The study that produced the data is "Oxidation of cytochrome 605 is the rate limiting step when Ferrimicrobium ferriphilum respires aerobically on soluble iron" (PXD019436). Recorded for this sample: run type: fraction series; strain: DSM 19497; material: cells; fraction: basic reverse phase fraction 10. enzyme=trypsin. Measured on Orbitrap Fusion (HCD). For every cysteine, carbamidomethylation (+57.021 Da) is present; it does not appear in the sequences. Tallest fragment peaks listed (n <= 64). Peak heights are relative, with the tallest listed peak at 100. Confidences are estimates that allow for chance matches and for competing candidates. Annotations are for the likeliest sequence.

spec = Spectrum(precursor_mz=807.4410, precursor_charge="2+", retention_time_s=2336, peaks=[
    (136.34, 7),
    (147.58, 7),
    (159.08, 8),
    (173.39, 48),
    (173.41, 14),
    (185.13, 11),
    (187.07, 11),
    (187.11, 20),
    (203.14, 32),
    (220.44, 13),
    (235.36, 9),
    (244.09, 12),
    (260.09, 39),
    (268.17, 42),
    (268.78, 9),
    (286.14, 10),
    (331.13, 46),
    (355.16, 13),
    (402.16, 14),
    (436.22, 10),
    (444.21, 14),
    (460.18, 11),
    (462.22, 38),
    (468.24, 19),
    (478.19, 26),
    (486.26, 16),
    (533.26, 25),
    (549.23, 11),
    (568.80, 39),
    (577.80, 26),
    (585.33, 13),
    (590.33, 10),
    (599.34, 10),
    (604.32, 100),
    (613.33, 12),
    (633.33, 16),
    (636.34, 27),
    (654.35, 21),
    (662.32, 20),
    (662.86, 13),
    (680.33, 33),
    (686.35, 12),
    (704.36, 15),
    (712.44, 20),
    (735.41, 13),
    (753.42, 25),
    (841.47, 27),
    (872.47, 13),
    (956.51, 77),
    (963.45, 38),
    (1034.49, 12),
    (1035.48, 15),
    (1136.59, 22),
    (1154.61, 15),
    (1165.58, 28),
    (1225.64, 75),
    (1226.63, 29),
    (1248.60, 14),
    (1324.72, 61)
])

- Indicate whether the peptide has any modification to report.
  The answer is no.

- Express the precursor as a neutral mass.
  Using (m/z − 1.00728) × 2, the mass is 1612.867 Da.

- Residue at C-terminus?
  It is serine (S).

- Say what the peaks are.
  b5 = 599.34 | b6 +I = 712.44 | b7 +E = 841.47 | b8 +D = 956.51 | b10 +PT = 1154.61 | b10++ = 577.80 | b11 +A = 1225.64 | b11++ = 613.33 | b12 +V = 1324.72 | b12++ = 662.86 | y2-H2O = 159.08 | b10-H2O = 1136.59 | b10-H2O++ = 568.80 | b11-H2O++ = 604.32 | b12-NH3++ = 654.35

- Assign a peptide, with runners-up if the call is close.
  RLDTIIEDPTAVLAS
Probability: 99%
Close rivals: none

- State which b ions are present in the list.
  b5, b6, b7, b8, b10, b11 and b12.

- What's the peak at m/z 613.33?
  You are looking at b11++ at m/z 613.33, which corresponds to the first 11 residues (RLDTIIEDPTA), charge 2+.

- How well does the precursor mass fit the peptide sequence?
  Calculated m/z 807.4409 implies an error of +0.2 ppm.

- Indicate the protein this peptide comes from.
  3-hydroxybutyryl-CoA dehydrogenase (fadB21, A0A0D8FYK9), residues 102 to 116.